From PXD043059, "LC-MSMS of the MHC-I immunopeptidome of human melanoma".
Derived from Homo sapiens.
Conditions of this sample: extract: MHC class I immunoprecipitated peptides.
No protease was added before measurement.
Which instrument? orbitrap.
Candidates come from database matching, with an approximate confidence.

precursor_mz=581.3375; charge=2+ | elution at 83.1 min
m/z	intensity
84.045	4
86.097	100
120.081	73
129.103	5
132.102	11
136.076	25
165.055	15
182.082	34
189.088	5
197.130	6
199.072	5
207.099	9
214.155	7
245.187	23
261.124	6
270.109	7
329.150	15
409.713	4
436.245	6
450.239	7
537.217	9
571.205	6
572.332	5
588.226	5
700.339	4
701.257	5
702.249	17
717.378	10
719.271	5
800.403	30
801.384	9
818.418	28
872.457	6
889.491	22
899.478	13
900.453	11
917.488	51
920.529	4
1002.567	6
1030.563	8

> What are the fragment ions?
132.102 y1
245.187 y2
920.529 y8
717.378 b6
818.418 b7
409.713 b7^2
917.488 b8
1030.563 b9
700.339 b6-NH3
800.403 b7-H2O
801.384 b7-NH3
899.478 b8-H2O
900.453 b8-NH3
450.239 b8-H2O^2
214.155 a2
889.491 a8
572.332 p-H2O^2
84.045 immonium Q-NH3
86.097 immonium L/I
120.081 immonium F

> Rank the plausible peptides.
QLFRGDTVLL
Assignment confidence: confident
Other possibilities: none found

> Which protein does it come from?
Transitional endoplasmic reticulum ATPase (VCP, P55072), residues 50 to 59.

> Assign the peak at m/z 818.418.
For m/z 818.418, the assignment is b7: the first 7 residues (QLFRGDT), charge 1+.

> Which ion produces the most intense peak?
m/z: 86.097 | Ion: immonium L/I | Description: the immonium ion of leucine or isoleucine